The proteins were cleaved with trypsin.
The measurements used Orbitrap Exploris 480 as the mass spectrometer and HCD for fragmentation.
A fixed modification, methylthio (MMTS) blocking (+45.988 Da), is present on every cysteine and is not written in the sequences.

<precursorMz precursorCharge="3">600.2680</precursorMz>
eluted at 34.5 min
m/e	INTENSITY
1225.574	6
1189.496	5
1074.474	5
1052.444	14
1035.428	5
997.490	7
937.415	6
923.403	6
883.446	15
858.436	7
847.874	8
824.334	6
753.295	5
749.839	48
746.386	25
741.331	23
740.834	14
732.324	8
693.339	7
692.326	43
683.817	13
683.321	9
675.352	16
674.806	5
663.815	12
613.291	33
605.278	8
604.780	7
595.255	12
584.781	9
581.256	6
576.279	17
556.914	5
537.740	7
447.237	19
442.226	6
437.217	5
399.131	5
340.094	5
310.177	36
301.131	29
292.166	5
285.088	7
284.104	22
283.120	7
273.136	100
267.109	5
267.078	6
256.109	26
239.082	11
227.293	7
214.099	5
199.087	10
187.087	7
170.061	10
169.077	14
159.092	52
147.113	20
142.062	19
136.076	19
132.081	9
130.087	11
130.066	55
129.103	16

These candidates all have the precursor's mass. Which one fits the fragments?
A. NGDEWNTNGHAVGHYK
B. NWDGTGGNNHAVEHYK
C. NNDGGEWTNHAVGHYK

Selected: B, NWDGTGGNNHAVEHYK. The number of matched b and y ions is 4 for A, 16 for B and 3 for C.

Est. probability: 0.99
Fragment matches: {"129.103": "y1-H2O", "130.087": "y1-NH3", "136.076": "immonium Y", "147.113": "y1", "159.092": "immonium W", "267.109": "internal-EH", "273.136": "a2", "283.120": "b2-H2O", "284.104": "b2-NH3", "292.166": "y2-H2O", "301.131": "b2", "310.177": "y2", "399.131": "b3-NH3", "437.217": "internal-HAVE", "442.226": "y7++", "447.237": "y3", "576.279": "y4", "584.781": "y10++", "604.780": "y11-NH3++", "605.278": "y11-NH3++ 13C", "613.291": "y11++", "663.815": "y12++", "675.352": "y5", "683.321": "y13-H2O++", "683.817": "y13-NH3++", "692.326": "y13++", "740.834": "y14-H2O++", "741.331": "y14-NH3++", "746.386": "y6", "749.839": "y14++", "883.446": "y7", "997.490": "y8", "1225.574": "y11"}